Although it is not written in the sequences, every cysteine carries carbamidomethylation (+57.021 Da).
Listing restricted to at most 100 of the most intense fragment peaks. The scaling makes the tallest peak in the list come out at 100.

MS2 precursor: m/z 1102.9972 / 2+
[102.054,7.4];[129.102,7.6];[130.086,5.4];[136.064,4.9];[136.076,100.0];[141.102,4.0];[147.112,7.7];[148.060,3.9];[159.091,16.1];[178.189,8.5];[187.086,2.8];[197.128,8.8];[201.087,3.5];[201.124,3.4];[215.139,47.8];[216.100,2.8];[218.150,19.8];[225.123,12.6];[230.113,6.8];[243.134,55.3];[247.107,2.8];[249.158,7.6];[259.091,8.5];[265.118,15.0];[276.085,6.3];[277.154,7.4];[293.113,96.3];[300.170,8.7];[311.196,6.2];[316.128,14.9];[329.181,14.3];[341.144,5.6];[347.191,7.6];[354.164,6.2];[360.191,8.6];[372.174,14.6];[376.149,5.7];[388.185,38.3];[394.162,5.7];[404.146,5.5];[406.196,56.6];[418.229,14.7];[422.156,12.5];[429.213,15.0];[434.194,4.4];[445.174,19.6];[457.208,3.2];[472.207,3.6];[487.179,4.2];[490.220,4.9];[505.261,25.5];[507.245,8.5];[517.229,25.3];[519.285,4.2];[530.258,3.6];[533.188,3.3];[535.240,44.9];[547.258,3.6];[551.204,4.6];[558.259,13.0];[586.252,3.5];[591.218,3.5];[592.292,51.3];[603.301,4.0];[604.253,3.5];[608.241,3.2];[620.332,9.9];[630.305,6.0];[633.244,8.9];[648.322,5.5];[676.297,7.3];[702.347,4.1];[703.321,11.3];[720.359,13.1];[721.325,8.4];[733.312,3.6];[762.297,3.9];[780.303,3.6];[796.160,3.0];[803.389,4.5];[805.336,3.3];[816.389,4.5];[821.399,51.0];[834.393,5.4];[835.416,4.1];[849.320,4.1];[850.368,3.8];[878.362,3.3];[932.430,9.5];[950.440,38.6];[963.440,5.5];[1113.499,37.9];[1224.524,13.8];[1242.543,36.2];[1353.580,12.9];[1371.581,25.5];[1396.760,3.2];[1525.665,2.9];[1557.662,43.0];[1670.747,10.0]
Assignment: ELYELWEEYETQSSAEAK
Match confidence: 0.99
Close rivals: none in contention
PTMs: none
Molecular formula: C98H141N21O37
Monoisotopic mass: 2203.9797 Da
Precursor error: +0.1 ppm
Explained intensity: 82%
Backbone bonds with an ion: 15 of 17
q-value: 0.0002
Stretches of unproven order: E1-L2, T11-Q12
Peaks accounted for: 147.112 = y1, 218.150 = y2, 347.191 = y3, 418.229 = y4, 505.261 = y5, 592.292 = y6, 821.399 = y8, 950.440 = y9, 1113.499 = y10, 1242.543 = y11, 1371.581 = y12, 1557.662 = y13, 1670.747 = y14, 243.134 = b2, 406.196 = b3, 535.240 = b4, 648.322 = b5, 834.393 = b6, 963.440 = b7, 129.102 = y1-H2O, 130.086 = y1-NH3, 201.124 = y2-NH3, 329.181 = y3-H2O, 702.347 = y7-H2O, 703.321 = y7-NH3, 803.389 = y8-H2O, 932.430 = y9-H2O, 1224.524 = y11-H2O, 1353.580 = y12-H2O, 225.123 = b2-H2O, 388.185 = b3-H2O, 517.229 = b4-H2O, 630.305 = b5-H2O, 816.389 = b6-H2O, 102.054 = a1, 215.139 = a2, 507.245 = a4, 201.087 = int. AE, 216.100 = int. QS, 230.113 = int. TQ, 249.158 = int. LY-CO, 259.091 = int. EE, 265.118 = int. YE-CO, 277.154 = int. LY, 293.113 = int. YE, 300.170 = int. LW, 316.128 = int. WE, 376.149 = int. YET-H2O, 394.162 = int. YET, 404.146 = int. EEY-H2O, 422.156 = int. EEY, 429.213 = int. ELW, 445.174 = int. WEE, 136.076 = immonium Y, 159.091 = immonium W

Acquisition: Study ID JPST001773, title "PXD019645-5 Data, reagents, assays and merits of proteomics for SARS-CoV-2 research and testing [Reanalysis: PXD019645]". Digestion was done with trypsin. Tandem mass spectra were obtained on Orbitrap Fusion Lumos.